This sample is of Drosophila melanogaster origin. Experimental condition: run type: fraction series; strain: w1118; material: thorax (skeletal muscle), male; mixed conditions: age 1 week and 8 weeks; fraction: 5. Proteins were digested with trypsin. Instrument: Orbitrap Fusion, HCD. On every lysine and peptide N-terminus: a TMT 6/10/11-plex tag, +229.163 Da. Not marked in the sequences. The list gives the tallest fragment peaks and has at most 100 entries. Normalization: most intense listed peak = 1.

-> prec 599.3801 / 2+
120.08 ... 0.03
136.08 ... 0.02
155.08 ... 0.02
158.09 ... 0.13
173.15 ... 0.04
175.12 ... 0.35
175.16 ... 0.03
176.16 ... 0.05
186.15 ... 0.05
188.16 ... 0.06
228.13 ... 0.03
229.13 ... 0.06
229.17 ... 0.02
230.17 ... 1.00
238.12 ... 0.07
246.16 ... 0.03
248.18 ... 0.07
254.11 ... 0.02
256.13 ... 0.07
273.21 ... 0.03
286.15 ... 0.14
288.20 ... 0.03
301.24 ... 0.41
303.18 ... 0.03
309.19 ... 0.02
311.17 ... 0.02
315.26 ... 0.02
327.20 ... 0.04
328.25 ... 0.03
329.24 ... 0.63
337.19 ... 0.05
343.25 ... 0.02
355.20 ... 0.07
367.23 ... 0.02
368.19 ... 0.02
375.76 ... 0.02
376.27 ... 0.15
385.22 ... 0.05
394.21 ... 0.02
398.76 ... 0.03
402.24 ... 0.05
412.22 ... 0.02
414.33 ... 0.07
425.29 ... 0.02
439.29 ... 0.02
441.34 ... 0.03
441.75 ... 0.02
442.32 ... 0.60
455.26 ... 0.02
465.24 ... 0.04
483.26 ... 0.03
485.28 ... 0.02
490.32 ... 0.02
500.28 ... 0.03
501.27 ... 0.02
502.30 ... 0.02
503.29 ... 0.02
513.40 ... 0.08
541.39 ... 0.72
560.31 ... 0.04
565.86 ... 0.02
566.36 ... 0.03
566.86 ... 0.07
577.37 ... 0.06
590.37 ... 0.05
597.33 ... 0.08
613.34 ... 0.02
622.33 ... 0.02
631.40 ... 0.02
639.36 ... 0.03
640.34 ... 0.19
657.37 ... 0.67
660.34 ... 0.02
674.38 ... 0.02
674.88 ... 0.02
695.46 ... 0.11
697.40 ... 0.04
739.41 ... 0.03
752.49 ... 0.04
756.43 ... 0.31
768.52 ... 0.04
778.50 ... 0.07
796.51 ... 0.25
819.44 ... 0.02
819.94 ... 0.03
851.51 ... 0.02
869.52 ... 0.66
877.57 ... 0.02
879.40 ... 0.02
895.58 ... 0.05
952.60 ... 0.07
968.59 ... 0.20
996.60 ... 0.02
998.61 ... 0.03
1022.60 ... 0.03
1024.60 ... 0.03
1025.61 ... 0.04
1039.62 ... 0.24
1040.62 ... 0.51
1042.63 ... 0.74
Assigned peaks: int PG = 155.08; y1-NH3 = 158.09; y1 = 175.12; int VGA = 228.13; y2-NH3 = 229.13; whole tag = 230.17; int PGT-H2O = 238.12; y2 = 246.16; int PGT = 256.13; y3-NH3 = 286.15; a1 = 301.24; y3 = 303.18; b1 = 329.24; int VPGT = 355.20; y4-NH3 = 385.22; y4 = 402.24; int PGTVG = 412.22; a2 = 414.33; b2 = 442.32; int PGTVGA = 483.26; y5-H2O = 485.28; y5 = 503.29; a3 = 513.40; b3 = 541.39; y6 = 560.31; prec-H2O²⁺ = 590.37; y7-H2O = 639.36; y7-NH3 = 640.34; y7 = 657.37; b5 = 695.46; y8-NH3 = 739.41; y8 = 756.43; a6 = 768.52; b6-H2O = 778.50; b6 = 796.51; y9-H2O = 851.51; y9 = 869.52; b7-H2O = 877.57; b7 = 895.58; b8 = 952.60
Peptide matches: {"VIVPGTVGAR": "confident, 99%"}
Elemental formula: C51[13C]4H97N14[15N]O14
Precursor error: +1.0 ppm
Intensity explained: 67%
Cleavages seen: 9 of 9
Source protein: Sulfite oxidase, mitochondrial (shop, Q9VWP4)